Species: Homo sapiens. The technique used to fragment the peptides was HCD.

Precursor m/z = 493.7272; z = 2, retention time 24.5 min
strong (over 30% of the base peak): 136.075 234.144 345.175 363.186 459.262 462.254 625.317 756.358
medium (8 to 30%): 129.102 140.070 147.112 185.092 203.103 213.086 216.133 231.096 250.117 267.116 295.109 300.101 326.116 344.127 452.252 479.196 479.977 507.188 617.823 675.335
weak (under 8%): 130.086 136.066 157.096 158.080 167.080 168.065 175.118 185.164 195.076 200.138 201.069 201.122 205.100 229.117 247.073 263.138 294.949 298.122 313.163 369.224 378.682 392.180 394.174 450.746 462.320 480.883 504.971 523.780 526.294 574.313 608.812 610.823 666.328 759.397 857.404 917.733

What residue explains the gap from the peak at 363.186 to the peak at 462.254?
Gap 99.068: valine (V), residue mass 99.068.

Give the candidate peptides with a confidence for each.
ETMYVESK, near certain, 99%

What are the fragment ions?
147.112  y1
234.144  y2
363.186  y3
462.254  y4
625.317  y5
313.163  y5(2+)
756.358  y6
378.682  y6(2+)
857.404  y7
231.096  b2
129.102  y1-H2O
130.086  y1-NH3
216.133  y2-H2O
345.175  y3-H2O
213.086  b2-H2O
344.127  b3-H2O
507.188  b4-H2O
203.103  a2
201.122  int(VE-CO)
229.117  int(VE)
263.138  int(YV)
267.116  int(MY-CO)
295.109  int(MY)
392.180  int(YVE)
136.075  imm. Y

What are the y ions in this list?
y1, y2, y3, y4, y5, y6 and y7.

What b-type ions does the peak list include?
b2.

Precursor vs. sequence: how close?
The calculated m/z is 493.7286, so the error is -2.8 ppm.